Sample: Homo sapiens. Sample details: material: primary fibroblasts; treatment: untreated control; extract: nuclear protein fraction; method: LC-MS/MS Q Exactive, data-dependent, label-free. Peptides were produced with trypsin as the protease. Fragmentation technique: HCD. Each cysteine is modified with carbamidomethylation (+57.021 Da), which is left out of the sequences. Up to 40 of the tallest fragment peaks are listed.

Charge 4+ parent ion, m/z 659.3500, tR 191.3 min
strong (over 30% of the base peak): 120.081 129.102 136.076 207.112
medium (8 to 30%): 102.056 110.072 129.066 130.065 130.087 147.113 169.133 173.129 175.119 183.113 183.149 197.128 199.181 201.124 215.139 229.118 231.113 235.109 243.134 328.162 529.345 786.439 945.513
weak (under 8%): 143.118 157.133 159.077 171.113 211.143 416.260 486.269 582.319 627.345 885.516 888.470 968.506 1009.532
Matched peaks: 175.119 is y1 +R; 416.260 is y4 +AAV; 529.345 is y5 +L; 786.439 is y7 +QE; 885.516 is y8 +V; 888.470 is y15++; 1009.532 is y17++ +EL; 102.056 is E immonium; 120.081 is F immonium; 136.076 is Y immonium
Putative peptide: QFLEVELDQAREKYVQELAAVR (high)
PTMs: none | Calculated mass: 2633.3813 Da | Error: -4.0 ppm | Matched intensity: 38% | Cleavages seen: 7 of 21 | Protein match: Nuclear mitotic apparatus protein 1 (NUMA1, Q14980) | Order not shown by the fragments: Q1-V5, E6-L7, D8-Y14, Q16-E17, A19-V21